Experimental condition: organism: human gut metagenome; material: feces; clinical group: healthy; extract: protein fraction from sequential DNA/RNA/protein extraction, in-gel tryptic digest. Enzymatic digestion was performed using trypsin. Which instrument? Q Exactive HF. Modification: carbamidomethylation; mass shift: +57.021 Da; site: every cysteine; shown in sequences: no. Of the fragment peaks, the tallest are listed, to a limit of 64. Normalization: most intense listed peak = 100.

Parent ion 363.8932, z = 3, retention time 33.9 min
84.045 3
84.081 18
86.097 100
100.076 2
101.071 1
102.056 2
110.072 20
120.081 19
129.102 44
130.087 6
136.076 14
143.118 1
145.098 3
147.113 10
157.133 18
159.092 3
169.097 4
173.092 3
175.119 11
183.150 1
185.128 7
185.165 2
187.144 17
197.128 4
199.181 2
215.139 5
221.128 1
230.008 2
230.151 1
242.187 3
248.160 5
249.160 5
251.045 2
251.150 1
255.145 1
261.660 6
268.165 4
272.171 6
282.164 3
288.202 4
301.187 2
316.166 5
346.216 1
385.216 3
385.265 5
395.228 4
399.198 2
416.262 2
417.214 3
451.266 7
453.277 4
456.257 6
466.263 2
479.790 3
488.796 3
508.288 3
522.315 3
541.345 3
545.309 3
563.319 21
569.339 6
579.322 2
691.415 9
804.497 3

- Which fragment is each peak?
  147.113 = y1 +K, 248.160 = y2 +T, 395.228 = y3 +F, 466.263 = y4 +A, 563.319 = y5 +P, 282.164 = y5++, 691.415 = y6 +K, 804.497 = y7 +L, 453.277 = y8++ +T, 488.796 = y9++ +A, 185.128 = b2 +LA, 129.102 = y1-H2O, 130.087 = y1-NH3, 230.151 = y2-H2O, 545.309 = y5-H2O, 479.790 = y9-H2O++, 268.165 = b3-H2O, 157.133 = a2, 145.098 = internal AT-CO, 169.097 = internal PA, 173.092 = internal AT, 187.144 = internal TL-CO, 197.128 = internal TL-H2O, 215.139 = internal TL, 242.187 = internal LK, 316.166 = internal PAF, 417.214 = internal PAFT, 84.081 = imm K-NH3, 86.097 = imm L/I, 120.081 = imm F

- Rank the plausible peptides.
  LATLKPAFTK
Assignment confidence: 99%

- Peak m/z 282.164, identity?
  That's y5++ at m/z 282.164, in other words the last 5 residues (PAFTK), charge 2+.

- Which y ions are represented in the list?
  y1, y2, y3, y4, y5, y6, y7, y8 and y9.

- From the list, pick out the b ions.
  b2.